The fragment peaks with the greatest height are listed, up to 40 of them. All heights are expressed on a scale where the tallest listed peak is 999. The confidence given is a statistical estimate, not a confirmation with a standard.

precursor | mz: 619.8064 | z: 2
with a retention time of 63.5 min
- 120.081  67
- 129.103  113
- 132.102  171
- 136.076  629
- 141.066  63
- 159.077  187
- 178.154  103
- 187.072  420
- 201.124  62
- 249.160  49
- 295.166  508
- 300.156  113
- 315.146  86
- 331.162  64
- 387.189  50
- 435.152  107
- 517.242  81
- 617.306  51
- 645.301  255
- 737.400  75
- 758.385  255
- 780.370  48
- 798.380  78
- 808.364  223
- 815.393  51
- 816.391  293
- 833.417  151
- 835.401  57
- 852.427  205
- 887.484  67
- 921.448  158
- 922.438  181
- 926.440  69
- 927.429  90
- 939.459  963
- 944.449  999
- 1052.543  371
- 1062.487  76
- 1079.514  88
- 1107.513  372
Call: GEISDKWQYI
Match probability: 0.99
Calculated monoisotopic mass: 1237.5979 Da
Precursor mass error: +0.3 ppm
Bond coverage: 7 of 9
Protein: CXXC motif containing zinc binding protein (CZIB, Q9NWV4)
Protein positions: 37-46
Protein's organism: Homo sapiens
Precursor neutral mass: 1237.598 Da
Residues the ladder does not order: G1-E2, K6-W7
Identified fragments:
132.102	y1 +I
295.166	y2 +Y
737.400	y5 +KWQ
852.427	y6 +D
939.459	y7 +S
1052.543	y8 +I
187.072	b2 +GE
300.156	b3 +I
387.189	b4 +S
816.391	b7 +DKW
944.449	b8 +Q
1107.513	b9 +Y
835.401	y6-NH3
921.448	y7-H2O
922.438	y7-NH3
798.380	b7-H2O
926.440	b8-H2O
927.429	b8-NH3
159.077	a2
1079.514	a9
201.124	int. IS
315.146	int. WQ
331.162	int. SDK
517.242	int. SDKW
136.076	Imm-Y

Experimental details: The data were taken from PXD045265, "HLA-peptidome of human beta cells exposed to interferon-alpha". Species: Homo sapiens. Recorded for this sample: strain: ECN90 beta-cell line; material: pancreatic beta cells; treatment: interferon-alpha; fraction: odd HPLC fractions pool. These are peptides measured without any protease digest. The measurements were made on Q Exactive HF.